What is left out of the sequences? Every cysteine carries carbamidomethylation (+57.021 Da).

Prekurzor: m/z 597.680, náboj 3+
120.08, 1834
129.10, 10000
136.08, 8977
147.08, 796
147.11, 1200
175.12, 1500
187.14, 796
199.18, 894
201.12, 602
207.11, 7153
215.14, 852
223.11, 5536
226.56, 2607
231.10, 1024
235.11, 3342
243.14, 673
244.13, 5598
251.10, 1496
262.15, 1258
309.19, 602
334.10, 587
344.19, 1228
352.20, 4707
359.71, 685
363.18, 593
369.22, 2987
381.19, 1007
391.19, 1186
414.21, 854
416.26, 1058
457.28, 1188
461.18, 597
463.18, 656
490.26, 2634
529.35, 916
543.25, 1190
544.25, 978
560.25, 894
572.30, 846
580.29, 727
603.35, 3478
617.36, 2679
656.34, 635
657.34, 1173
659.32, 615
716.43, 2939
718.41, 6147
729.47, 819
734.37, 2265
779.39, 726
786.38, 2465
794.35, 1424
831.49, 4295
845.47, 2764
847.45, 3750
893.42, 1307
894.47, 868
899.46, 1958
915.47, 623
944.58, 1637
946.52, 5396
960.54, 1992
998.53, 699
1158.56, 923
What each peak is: 147.11 -> y1, 617.36 -> y6, 309.19 -> y6^2+, 718.41 -> y7, 359.71 -> y7^2+, 831.49 -> y8, 416.26 -> y8^2+, 944.58 -> y9, 734.37 -> b6, 847.45 -> b7, 960.54 -> b8, 129.10 -> y1-H2O, 244.13 -> y2-H2O, 120.08 -> F immonium
Likeliest peptide: IKESEFLIITGGKIDK
Match confidence: highly likely
Modifications: none; Theoretical neutral mass: 1790.0190 Da; Matched intensity: 33%; Bonds covered: 6 of 15; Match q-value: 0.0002; From protein: Glycosyltransferase (Ferpe_0109, H9U9S8); Taxon: Fervidobacterium pennivorans; Residues the ladder does not order: I1-F6, G11-D15

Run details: The sample was sourced from Fervidobacterium pennivorans DSM 9078. Sample details: strain: DSM 9078; genome: CP003260. Protein cleavage by trypsin. The peptides were measured on Orbitrap Exploris 480.